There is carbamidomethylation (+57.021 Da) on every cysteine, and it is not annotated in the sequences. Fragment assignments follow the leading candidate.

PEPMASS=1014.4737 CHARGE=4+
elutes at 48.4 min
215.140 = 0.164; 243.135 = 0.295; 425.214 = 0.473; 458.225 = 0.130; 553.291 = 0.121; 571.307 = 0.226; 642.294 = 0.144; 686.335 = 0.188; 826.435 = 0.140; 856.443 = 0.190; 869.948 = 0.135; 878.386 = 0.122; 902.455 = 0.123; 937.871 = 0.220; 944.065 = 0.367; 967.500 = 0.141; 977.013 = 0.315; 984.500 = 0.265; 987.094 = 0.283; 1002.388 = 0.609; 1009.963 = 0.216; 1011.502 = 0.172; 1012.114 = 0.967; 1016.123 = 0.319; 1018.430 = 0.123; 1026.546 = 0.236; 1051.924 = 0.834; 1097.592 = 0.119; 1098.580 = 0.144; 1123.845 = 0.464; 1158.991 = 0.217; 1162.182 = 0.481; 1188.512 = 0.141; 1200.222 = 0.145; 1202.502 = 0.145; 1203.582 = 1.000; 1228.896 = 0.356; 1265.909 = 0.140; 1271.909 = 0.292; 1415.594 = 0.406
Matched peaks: 215.14 = a2, 243.14 = b2, 458.23 = b4, 571.31 = b5, 686.34 = b6, 826.44 = b15++, 856.44 = b8, 869.95 = b16++, 937.87 = y17++, 944.07 = y26+++, 977.01 = b18++, 984.50 = b9, 1002.39 = y18++, 1009.96 = precursor-H2O++++, 1026.55 = b19++, 1051.92 = y19++, 1097.59 = b10, 1123.85 = y31+++, 1158.99 = y21++, 1162.18 = y32+++, 1202.50 = y22++, 1228.90 = y34+++, 1415.59 = y26++
Candidate peptides:
1. LEQSLDGLQIKPEEASTLVEDDDSSNDTESNDQHPAK - 0.90
Mods: none | Formula: C166H264N46O72 | Theoretical neutral mass: 4053.8411 Da | Matched intensity: 58% | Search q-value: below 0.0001 | Measured neutral mass: 4053.866 Da | Order taken from the database: L1-E2, G7-L8, P12-A15, T17-L18, D21-K37

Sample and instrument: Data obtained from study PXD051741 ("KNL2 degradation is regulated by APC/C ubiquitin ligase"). The biological material was derived from Arabidopsis thaliana. The study asks how the kinetochore protein KNL2 is degraded in Arabidopsis and tests the role of the APC/C ubiquitin ligase. Tagged KNL2 was affinity-purified from Arabidopsis suspension cells, and the co-purified proteins were identified by gel-based LC-MS/MS to find interaction partners, including ubiquitin-pathway proteins. Sample details: extract: IgG bead affinity purification, in-gel tryptic digest. Proteolysis: trypsin. Instrument | maXis.